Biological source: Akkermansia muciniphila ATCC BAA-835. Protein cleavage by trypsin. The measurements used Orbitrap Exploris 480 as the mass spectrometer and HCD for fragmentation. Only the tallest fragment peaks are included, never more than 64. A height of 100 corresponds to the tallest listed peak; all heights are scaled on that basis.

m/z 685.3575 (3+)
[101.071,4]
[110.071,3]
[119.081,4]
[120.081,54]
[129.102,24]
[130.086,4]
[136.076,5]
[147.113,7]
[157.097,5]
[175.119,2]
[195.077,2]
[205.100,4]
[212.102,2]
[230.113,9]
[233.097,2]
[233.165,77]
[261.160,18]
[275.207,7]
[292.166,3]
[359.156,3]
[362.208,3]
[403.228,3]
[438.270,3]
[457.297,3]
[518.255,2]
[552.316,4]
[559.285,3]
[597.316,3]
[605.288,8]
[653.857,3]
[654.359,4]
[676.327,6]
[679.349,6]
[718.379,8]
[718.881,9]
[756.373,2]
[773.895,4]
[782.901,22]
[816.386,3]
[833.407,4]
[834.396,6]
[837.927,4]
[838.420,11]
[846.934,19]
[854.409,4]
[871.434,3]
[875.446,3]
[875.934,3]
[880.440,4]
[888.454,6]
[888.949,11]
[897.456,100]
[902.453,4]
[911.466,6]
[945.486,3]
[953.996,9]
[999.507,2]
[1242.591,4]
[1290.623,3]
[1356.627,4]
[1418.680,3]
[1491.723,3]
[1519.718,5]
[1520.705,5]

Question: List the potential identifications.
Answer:
#1 FITQEEIERINENYKK (confidence 0.99)

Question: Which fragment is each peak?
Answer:
101.071 → Q immonium
120.081 → F immonium
129.102 → y1-H2O
130.086 → y1-NH3
136.076 → Y immonium
147.113 → y1
212.102 → internal TQ-H2O
230.113 → internal TQ
233.165 → a2
261.160 → b2
275.207 → y2
292.166 → internal YK
359.156 → internal TQE
362.208 → b3
438.270 → y3
552.316 → y4
597.316 → y9 2+
653.857 → y10 2+
654.359 → y10 2+ M+1
679.349 → prec-H2O 3+
718.379 → y11 2+
718.881 → y11 2+ M+1
773.895 → y12-H2O 2+
782.901 → y12 2+
837.927 → y13-H2O 2+
838.420 → y13-NH3 2+
846.934 → y13 2+
888.454 → y14-H2O 2+
888.949 → y14-NH3 2+
897.456 → y14 2+
945.486 → b15-H2O 2+
953.996 → y15 2+
Probably mixed in: FCLPNSHVMIHQVSGGAQGTASDVER [z=4] - y1 175.119, y3 403.228, y4 518.255, y5 605.288, y6 676.327, y8 834.396